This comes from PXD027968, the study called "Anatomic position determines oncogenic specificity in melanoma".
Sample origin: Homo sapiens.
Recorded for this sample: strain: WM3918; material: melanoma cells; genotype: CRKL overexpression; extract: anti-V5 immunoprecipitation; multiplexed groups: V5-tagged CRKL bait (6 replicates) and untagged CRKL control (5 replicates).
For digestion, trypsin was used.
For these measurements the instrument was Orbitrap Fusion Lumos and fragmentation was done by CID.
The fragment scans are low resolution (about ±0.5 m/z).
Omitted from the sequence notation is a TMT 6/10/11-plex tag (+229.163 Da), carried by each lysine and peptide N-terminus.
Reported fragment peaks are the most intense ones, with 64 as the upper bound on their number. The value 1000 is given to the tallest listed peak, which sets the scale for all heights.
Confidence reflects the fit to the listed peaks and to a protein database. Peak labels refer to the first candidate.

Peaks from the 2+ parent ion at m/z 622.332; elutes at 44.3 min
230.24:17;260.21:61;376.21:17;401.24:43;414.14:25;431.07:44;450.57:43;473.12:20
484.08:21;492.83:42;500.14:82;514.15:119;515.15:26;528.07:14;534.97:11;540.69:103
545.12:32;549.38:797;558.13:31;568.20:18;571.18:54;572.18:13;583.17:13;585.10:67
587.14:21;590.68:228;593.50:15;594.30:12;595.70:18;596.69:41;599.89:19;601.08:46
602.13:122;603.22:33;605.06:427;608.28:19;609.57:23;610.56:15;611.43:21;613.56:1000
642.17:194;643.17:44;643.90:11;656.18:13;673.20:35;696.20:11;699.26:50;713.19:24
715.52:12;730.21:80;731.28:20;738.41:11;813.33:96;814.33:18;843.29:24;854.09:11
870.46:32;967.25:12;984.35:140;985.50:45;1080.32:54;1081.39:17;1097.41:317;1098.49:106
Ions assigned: 431.07 [y4], 545.12 [y5 +N], 602.13 [y6 +G], 673.20 [y7 +A], 730.21 [y8 +G], 843.29 [y9 +L], 514.15 [b3 +GNL], 571.18 [b4 +G], 642.17 [b5 +A], 699.26 [b6 +G], 813.33 [b7 +N], 870.46 [b8 +G], 984.35 [b9 +N], 1097.41 [b10 +L], 414.14 [y4-NH3], 585.10 [y6-NH3], 713.19 [y8-NH3], 1080.32 [b10-NH3], 613.56 [parent-H2O++], 515.15 [b3 isotope], 572.18 [b4 isotope], 603.22 [y6 isotope], 643.17 [b5 isotope], 731.28 [y8 isotope], 814.33 [b7 isotope], 985.50 [b9 isotope], 1081.39 [b10-NH3 isotope], 1098.49 [b10 isotope]
Call: GNLGAGNGNLQ - 0.99
Modified residues: only the fixed ones | Explained intensity: 55% | Bond coverage: 9 of 10